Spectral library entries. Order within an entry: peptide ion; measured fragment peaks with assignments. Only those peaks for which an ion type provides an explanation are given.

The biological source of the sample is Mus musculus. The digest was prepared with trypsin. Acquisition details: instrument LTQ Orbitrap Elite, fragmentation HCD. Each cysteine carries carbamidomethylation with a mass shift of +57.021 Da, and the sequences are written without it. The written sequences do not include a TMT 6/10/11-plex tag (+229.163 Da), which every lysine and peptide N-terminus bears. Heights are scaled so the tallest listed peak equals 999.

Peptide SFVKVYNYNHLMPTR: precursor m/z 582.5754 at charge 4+
> {110.071, 999} H immonium
> {112.087, 61} R-NH3 immonium
> {120.081, 187} F immonium
> {136.076, 466} Y immonium
> {171.113, 39} PT-CO internal
> {175.119, 234} y1
> {199.108, 49} PT internal
> {223.156, 63} HL-CO internal
> {230.170, 357} tag ion
> {251.151, 48} HL internal
> {252.109, 53} NH internal
> {259.140, 62} y2-NH3
> {278.114, 53} YN internal
> {317.203, 63} b1
> {356.193, 234} y3-NH3
> {373.220, 291} y3
> {457.335, 41} VK internal
> {460.803, 374} b4^2+
> {464.271, 166} b2
> {487.236, 85} y4-NH3
> {504.261, 435} y4
> {510.337, 323} b5^2+
> {563.338, 85} b3
> {591.869, 175} b6^2+
> {617.345, 383} y5
> {648.890, 410} b7^2+
> {730.418, 63} b8^2+
> {754.403, 142} y6
> {787.444, 126} b9^2+
> {868.451, 71} y7
Confidence: 0.99

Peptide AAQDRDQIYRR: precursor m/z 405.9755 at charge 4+
> {101.071, 145} Q immonium
> {112.087, 331} R-NH3 immonium
> {136.076, 411} Y immonium
> {158.092, 157} y1-NH3
> {175.119, 999} y1
> {230.170, 867} tag ion
> {273.213, 235} a1
> {301.207, 611} b1
> {314.193, 111} y2-NH3
> {344.250, 125} a2
> {359.706, 94} y5-NH3^2+
> {368.216, 235} y5^2+
> {372.245, 299} b2
> {425.733, 97} y6^2+
> {443.733, 224} b6^2+
> {477.257, 334} y3-NH3
> {507.760, 163} b7^2+
> {508.263, 192} b7^2+ M+1
> {615.331, 124} b4
> {652.333, 67} y10-NH3^2+
Confidence: 0.99

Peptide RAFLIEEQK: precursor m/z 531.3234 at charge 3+
> {101.071, 130} Q immonium
> {102.055, 153} E immonium
> {120.081, 171} F immonium
> {193.639, 76} b1^2+
> {230.171, 999} tag ion
> {302.693, 127} b3^2+
> {359.236, 151} b4^2+
> {376.276, 569} y1
> {386.267, 62} b1
> {415.778, 86} b5^2+
> {440.283, 186} b2-NH3
> {480.299, 138} b6^2+
> {487.310, 136} y2-NH3
> {504.335, 213} y2
> {544.818, 64} b7^2+
> {587.352, 311} b3-NH3
> {604.377, 102} b3
> {633.377, 178} y3
> {700.436, 197} b4-NH3
> {744.410, 57} y4-H2O
> {762.419, 220} y4
> {875.503, 56} y5
> {931.595, 68} a6
> {959.590, 62} b6
Confidence: 0.99

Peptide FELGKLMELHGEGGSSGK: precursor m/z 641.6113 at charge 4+
> {102.055, 59} E immonium
> {104.053, 31} M immonium
> {110.071, 999} H immonium
> {120.081, 43} F immonium
> {167.093, 25} HG-CO internal
> {187.072, 22} GE internal
> {195.088, 80} HG internal
> {230.171, 342} tag ion
> {251.151, 30} LH internal
> {306.121, 21} HGE-H2O internal
> {324.131, 28} HGE internal
> {349.244, 23} a1
> {376.276, 102} y1
> {377.239, 41} b1
> {433.298, 135} y2
> {506.283, 81} b2
> {517.327, 182} b5^2+
> {520.331, 148} y3
> {522.769, 60} y9^2+
> {573.869, 183} b6^2+
> {591.368, 52} a3
> {607.363, 81} y4
> {619.367, 27} b3
> {639.389, 189} b7^2+
> {664.385, 91} y5
> {676.389, 24} b4
> {703.911, 624} b8^2+
> {721.406, 231} y6
> {760.454, 197} b9^2+
> {832.434, 25} y7-H2O
> {850.448, 84} y7
> {889.458, 26} y8-H2O
> {907.470, 248} y8
> {1044.525, 28} y9
Confidence: 0.99

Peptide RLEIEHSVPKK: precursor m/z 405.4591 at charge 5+
> {110.071, 999} H immonium
> {112.087, 47} R-NH3 immonium
> {230.171, 295} tag ion
> {314.703, 50} b3^2+
> {336.535, 48} b6^3+
> {367.269, 35} y2^2+
> {376.277, 115} y1
> {415.798, 296} y3^2+
> {435.765, 228} b5^2+
> {504.298, 76} b6^2+
> {870.530, 49} b5
Confidence: 0.98